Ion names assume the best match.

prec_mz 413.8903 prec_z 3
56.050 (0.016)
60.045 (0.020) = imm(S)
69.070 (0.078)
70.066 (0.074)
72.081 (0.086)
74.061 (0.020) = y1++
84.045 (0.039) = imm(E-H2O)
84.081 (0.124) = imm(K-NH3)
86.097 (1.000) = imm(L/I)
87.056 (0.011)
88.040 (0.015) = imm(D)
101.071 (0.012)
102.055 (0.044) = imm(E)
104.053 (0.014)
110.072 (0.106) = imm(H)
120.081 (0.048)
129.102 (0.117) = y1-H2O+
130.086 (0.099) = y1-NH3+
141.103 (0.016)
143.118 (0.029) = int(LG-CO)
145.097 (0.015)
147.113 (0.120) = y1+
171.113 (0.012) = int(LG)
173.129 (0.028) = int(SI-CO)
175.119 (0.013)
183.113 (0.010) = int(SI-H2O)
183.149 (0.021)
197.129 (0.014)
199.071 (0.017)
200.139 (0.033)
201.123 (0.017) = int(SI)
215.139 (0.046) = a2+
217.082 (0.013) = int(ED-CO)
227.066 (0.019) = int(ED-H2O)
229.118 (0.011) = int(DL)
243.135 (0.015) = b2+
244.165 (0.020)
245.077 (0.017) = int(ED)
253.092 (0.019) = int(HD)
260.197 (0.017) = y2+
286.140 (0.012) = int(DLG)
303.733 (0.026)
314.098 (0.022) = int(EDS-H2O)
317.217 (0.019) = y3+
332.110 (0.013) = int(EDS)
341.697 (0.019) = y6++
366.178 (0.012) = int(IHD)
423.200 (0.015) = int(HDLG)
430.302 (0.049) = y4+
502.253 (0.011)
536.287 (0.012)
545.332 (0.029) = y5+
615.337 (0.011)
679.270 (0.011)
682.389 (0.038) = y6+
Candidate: IEDSIHDLGLK (confident)
Explained intensity: 80%

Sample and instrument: The sample originates from Fructobacillus tropaeoli. Recorded for this sample: strain: CRL 2034; material: cell-free extract; medium: MRSf; time: 24 h growth; extract: size-exclusion chromatography selenium peak fraction, trypsin digest. Digestion of the proteins employed trypsin. Setup: Q Exactive HF, HCD.